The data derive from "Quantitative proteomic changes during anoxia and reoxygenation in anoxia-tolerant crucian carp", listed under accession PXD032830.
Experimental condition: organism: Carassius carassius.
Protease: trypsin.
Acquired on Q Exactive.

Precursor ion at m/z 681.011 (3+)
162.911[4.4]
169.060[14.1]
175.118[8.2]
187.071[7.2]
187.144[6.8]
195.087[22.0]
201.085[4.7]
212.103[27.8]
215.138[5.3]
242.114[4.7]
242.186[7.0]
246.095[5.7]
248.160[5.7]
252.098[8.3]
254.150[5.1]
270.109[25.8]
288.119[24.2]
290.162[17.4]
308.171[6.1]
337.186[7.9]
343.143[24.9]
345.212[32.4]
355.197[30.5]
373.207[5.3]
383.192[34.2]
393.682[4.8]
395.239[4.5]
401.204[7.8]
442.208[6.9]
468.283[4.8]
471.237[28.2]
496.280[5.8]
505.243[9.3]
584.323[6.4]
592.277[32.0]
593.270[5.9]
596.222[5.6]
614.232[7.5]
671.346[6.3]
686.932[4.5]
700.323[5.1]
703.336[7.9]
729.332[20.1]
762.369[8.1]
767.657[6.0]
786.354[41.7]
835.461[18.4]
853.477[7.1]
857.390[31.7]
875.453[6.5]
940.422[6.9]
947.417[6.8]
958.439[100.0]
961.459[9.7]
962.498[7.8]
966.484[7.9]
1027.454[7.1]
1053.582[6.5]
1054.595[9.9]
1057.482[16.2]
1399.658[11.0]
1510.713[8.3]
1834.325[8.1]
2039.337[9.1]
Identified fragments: 248.160 (y2 +TK), 345.212 (y3 +P), 505.243 (y4 +C[Carbamidomethyl]), 592.277 (y5 +S), 729.332 (y6 +H), 786.354 (y7 +G), 393.682 (y7^2+), 857.390 (y8 +A), 958.439 (y9 +T), 700.323 (y13^2+), 187.071 (b2 +EG), 288.119 (b3 +T), 401.204 (b4 +L), 853.477 (b8), 940.422 (y9-H2O), 1510.713 (y14-NH3), 169.060 (b2-H2O), 270.109 (b3-H2O), 383.192 (b4-H2O), 496.280 (b5-H2O), 835.461 (b8-H2O), 373.207 (a4), 187.144 (internal-TL-CO), 195.087 (internal-GH), 212.103 (internal-PN), 215.138 (internal-TL), 242.186 (internal-LK), 343.143 (internal-PNM), 442.208 (internal-PNMV), 471.237 (internal-KPNM)
Proposed peptide: EGTLLKPNMVTAGHSC[Carbamidomethyl]PTK
Match confidence: 99%
PTMs: carbamidomethylation on C16
Formula: C86H145N25O28S2
Intensity explained: 68%
Bond coverage: 13 of 18
Residues whose order the peaks leave open: E1-G2, L5-K6, P7-N8, M9-V10, T18-K19